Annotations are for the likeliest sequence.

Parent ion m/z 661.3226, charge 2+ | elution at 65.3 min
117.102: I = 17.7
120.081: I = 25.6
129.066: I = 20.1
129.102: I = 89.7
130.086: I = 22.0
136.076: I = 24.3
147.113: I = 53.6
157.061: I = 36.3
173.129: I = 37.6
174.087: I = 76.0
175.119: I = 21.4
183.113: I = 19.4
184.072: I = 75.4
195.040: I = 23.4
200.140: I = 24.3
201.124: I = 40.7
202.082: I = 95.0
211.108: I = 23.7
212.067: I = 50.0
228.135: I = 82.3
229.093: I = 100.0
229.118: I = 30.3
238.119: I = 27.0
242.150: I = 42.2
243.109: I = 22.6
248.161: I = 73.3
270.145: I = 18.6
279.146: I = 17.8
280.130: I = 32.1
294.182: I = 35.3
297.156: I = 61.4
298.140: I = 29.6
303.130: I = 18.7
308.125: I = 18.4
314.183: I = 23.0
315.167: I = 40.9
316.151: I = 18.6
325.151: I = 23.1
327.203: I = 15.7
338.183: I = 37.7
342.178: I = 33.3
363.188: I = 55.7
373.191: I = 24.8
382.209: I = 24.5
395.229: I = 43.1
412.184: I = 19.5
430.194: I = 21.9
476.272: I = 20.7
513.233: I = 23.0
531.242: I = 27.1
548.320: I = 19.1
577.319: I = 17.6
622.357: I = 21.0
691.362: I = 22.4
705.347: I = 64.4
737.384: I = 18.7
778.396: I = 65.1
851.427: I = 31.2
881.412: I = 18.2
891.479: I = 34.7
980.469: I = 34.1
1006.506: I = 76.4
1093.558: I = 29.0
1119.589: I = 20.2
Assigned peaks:
229.093,b(2)
129.102,y(1)-18
147.113,y(1)
212.067,b(2)-17
395.229,y(3)
294.182,y(2)
980.469,y(8)
342.178,b(3)
851.427,y(7)
1093.558,y(9)
120.081,immonium F
325.151,b(3)-17
314.183,a(3)
130.086,y(1)-17
622.357,y(5)
737.384,y(6)
Sequences that fit: {"NNLENDNLTFK": "almost certain"}
Chemical formula: C56H88N16O21
Calculated monoisotopic mass: 1320.6310 Da
Bonds covered: 8 of 10
Protein: Rqc2 homolog RqcH (rqcH, D5RAU6)
Residues: 442-452
Neutral mass: 1320.631 Da
Order taken from the database: N7-L8
Probable second peptide in the scan: NSIDLSNTIDTK [z=2] - b(2) 202.082, y(2) 248.161, b(3) 315.167, y(3) 363.188, b(4) 430.194, y(4) 476.272, y(5) 577.319, y(6) 691.362, y(7) 778.396, y(8) 891.479, y(9) 1006.506, y(10) 1119.589

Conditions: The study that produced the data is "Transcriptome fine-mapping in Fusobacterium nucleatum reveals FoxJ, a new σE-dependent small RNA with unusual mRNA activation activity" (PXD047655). The sample originates from Fusobacterium nucleatum subsp. nucleatum ATCC 23726. Conditions of this sample: strain: ATCC 23726; material: cells; genome: NZ_CP028109.1. Proteins were proteolysed with trypsin. Measured on Orbitrap Fusion (HCD).